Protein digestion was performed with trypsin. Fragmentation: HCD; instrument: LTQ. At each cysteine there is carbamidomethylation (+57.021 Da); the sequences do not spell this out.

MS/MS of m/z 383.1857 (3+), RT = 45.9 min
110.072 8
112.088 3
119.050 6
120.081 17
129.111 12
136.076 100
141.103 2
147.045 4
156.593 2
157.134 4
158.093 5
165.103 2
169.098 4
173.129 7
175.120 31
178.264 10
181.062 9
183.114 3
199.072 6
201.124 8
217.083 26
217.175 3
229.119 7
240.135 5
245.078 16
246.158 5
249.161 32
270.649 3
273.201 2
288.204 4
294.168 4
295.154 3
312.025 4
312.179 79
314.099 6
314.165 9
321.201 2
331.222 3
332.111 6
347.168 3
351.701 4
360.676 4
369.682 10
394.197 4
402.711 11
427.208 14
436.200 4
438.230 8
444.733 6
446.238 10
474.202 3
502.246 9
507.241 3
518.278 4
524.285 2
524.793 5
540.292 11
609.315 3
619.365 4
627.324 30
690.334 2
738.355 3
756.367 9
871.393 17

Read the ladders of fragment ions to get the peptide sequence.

With a charge of 3+, the precursor at m/z 383.1857 amounts to 1146.535 Da as a neutral molecule.

y series, read from the C-terminus, beginning at water plus a proton (19.018):
y1 175.120: +156.102 = R
y2 312.179: +137.059 = H
y3 427.208: +115.029 = D
y4 540.292: +113.084 = L/I
y5 627.324: +87.032 = S
y6 756.367: +129.043 = E
y7 871.393: +115.026 = D
MH+ - last y ion: 276.15 = maybe L/I + Y; order not shown

What the steps support is (276.15 Da)DESLDHR; they leave the rest open. L = Leu or Ile.

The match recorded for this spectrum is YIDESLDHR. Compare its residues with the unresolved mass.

276.15: YI, 276.147 by calculation
The peptide's calculated mass is 1146.531 Da.

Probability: 99%
Fragment matches: 175.120: y1 | 312.179: y2 | 156.593: y2^2+ | 427.208: y3 | 540.292: y4 | 270.649: y4^2+ | 627.324: y5 | 314.165: y5^2+ | 756.367: y6 | 871.393: y7 | 436.200: y7^2+ | 158.093: y1-NH3 | 294.168: y2-H2O | 295.154: y2-NH3 | 609.315: y5-H2O | 738.355: y6-H2O | 369.682: y6-H2O^2+ | 249.161: a2 | 173.129: internal-SL-CO | 183.114: internal-SL-H2O | 199.072: internal-ES-H2O | 201.124: internal-SL | 217.083: internal-ES | 229.119: internal-ID | 245.078: internal-DE | 314.099: internal-DES-H2O | 332.111: internal-DES | 110.072: immonium H | 112.088: immonium R-NH3 | 136.076: immonium Y